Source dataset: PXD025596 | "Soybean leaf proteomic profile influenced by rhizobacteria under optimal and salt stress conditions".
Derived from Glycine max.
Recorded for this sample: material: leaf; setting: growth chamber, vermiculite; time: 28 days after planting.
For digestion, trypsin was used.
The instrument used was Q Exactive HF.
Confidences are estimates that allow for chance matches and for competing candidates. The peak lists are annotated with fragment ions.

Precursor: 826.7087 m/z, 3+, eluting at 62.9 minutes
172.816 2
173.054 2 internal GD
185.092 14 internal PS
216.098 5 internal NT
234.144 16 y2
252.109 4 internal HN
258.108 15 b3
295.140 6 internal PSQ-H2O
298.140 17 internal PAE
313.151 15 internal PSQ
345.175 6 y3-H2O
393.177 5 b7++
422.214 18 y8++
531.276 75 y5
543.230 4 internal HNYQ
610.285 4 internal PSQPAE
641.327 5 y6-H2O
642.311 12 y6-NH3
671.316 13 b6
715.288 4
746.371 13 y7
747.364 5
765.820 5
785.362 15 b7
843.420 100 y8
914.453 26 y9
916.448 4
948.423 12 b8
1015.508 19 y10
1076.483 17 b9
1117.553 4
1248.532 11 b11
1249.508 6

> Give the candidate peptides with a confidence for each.
AADYLHNYQGDNTTAPSQPAESK
Certainty: secure